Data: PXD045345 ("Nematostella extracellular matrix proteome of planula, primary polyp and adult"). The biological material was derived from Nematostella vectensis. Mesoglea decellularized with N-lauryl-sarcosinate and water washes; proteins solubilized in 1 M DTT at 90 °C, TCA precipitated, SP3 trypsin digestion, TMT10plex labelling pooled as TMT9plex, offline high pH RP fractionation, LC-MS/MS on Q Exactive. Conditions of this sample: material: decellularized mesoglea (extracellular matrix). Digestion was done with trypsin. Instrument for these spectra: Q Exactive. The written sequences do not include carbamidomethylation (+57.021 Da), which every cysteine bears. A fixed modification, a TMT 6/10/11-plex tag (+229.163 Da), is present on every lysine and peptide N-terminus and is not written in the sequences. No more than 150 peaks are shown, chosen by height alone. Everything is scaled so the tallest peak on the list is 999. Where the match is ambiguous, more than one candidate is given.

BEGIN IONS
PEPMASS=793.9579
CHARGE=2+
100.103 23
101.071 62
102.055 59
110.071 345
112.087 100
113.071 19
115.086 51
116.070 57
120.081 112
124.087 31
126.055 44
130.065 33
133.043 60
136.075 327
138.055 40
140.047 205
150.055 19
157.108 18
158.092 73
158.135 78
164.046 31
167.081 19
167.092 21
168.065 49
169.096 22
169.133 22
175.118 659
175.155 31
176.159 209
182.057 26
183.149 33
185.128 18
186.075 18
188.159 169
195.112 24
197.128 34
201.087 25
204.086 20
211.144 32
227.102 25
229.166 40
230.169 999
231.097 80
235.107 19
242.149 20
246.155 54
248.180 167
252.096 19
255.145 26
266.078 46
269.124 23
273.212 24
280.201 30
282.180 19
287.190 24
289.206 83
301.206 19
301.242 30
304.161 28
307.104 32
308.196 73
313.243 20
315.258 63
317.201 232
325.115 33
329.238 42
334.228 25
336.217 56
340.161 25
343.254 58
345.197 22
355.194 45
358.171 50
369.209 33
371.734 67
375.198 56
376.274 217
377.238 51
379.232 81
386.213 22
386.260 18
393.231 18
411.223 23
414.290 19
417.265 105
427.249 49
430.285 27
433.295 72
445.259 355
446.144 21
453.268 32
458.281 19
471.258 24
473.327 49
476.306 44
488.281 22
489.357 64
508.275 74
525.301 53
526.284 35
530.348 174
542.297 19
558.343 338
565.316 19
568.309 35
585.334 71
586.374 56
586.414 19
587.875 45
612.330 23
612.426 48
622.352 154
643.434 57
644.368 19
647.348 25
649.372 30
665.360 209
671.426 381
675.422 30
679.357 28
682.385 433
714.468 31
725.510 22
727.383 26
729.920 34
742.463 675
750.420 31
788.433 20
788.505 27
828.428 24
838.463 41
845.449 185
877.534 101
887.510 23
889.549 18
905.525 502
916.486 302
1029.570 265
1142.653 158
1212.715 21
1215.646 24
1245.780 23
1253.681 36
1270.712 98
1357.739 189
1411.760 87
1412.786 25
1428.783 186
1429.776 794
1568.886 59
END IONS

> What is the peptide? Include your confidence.
SQLLAYPPLAER (secure)

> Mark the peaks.
175.118 (y1); 304.161 (y2); 375.198 (y3); 488.281 (y4); 585.334 (y5); 682.385 (y6); 845.449 (y7); 916.486 (y8); 1029.570 (y9); 1142.653 (y10); 1270.712 (y11); 317.201 (b1); 445.259 (b2); 558.343 (b3); 671.426 (b4); 742.463 (b5); 905.525 (b6); 1212.715 (b9); 1412.786 (b11); 157.108 (y1-H2O); 158.092 (y1-NH3); 358.171 (y3-NH3); 471.258 (y4-NH3); 568.309 (y5-NH3); 665.360 (y6-NH3); 828.428 (y7-NH3); 1253.681 (y11-NH3); 427.249 (b2-H2O); 887.510 (b6-H2O); 289.206 (a1); 417.265 (a2); 530.348 (a3); 643.434 (a4); 714.468 (a5); 877.534 (a6); 183.149 (internal-PL-CO); 185.128 (internal-LA); 195.112 (internal-PP); 201.087 (internal-AE); 211.144 (internal-PL); 235.107 (internal-AY); 242.149 (internal-QL); 282.180 (internal-PLA); 308.196 (internal-PPL); 379.232 (internal-PPLA); 411.223 (internal-PLAE); 508.275 (internal-PPLAE); 101.071 (imm. Q); 102.055 (imm. E); 112.087 (imm. R-NH3); 136.075 (imm. Y); 230.169 (whole tag)

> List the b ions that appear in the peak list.
b1, b2, b3, b4, b5, b6, b9 and b11.